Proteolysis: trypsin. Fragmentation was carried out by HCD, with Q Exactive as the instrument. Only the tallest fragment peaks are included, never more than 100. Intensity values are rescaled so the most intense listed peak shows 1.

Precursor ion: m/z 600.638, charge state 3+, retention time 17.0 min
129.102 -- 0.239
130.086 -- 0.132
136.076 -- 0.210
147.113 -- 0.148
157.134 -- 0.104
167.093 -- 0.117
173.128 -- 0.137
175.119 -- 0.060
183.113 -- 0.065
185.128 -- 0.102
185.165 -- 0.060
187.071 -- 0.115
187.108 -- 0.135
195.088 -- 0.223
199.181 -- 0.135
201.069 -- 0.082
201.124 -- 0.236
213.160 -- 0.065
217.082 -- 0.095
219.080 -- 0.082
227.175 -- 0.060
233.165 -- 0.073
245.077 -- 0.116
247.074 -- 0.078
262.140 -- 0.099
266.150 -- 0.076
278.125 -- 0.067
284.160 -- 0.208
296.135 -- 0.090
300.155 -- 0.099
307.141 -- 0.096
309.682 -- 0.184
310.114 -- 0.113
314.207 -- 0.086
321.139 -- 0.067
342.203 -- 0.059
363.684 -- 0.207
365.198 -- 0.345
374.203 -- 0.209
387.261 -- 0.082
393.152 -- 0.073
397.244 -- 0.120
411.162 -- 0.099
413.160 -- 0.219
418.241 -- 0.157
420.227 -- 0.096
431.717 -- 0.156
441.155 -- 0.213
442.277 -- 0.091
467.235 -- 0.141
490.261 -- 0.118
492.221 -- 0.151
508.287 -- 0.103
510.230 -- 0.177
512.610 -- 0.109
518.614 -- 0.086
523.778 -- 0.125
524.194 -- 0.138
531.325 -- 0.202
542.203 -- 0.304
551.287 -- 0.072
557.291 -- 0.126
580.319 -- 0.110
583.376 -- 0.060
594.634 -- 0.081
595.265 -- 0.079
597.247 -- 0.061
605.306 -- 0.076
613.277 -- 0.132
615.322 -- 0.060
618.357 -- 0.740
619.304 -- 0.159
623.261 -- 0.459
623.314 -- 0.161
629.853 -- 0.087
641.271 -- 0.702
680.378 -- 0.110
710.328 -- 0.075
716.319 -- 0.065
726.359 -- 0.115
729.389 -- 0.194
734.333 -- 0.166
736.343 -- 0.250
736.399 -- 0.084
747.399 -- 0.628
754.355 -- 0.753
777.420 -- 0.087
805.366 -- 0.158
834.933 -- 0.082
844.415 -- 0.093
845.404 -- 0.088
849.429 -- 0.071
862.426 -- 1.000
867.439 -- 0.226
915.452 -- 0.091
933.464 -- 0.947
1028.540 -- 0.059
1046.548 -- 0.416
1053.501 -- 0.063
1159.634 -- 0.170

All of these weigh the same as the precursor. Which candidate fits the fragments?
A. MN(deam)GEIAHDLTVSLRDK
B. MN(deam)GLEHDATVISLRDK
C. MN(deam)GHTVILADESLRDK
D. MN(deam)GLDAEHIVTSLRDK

Selected: C, MN(deam)GHTVILADESLRDK. b and y ions with a match: 9 for A, 9 for B, 28 for C and 9 for D.

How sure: 99%
Labelled peaks: 129.10 y1-H2O | 130.09 y1-NH3 | 147.11 y1 | 157.13 internal-LA-CO | 167.09 internal-GH-CO | 173.13 internal-TV-CO | 183.11 internal-TV-H2O | 185.13 internal-LA | 185.17 internal-VI-CO | 187.07 internal-AD | 195.09 internal-GH | 199.18 internal-IL-CO | 201.12 internal-TV | 213.16 internal-VI | 217.08 internal-ES | 219.08 a2 | 227.18 internal-IL | 245.08 internal-DE | 247.07 b2 | 262.14 y2 | 278.13 internal-GHT-H2O | 296.14 internal-GHT | 300.16 internal-LAD | 309.68 y5++ | 310.11 internal-N(deam)GH | 314.21 internal-TVI | 321.14 b6++ | 365.20 y6-H2O++ | 374.20 y6++ | 411.16 internal-N(deam)GHT | 413.16 a4 | 418.24 y3 | 431.72 y7++ | 441.16 b4 | 467.24 y8++ | 518.61 y14+++ | 523.78 y9++ | 524.19 b5-H2O | 531.33 y4 | 542.20 b5 | 580.32 y10++ | 594.63 precursor-H2O+++ | 613.28 a6 | 618.36 y5 | 623.26 b6-H2O | 629.85 y11++ | 641.27 b6 | 680.38 y12++ | 726.36 a7 | 729.39 y6-H2O | 736.34 b7-H2O | 747.40 y6 | 754.36 b7 | 777.42 y14++ | 834.93 y15++ | 844.42 y7-H2O | 845.40 y7-NH3 | 849.43 b8-H2O | 862.43 y7 | 867.44 b8 | 915.45 y8-H2O | 933.46 y8 | 1028.54 y9-H2O | 1046.55 y9 | 1053.50 b10 | 1159.63 y10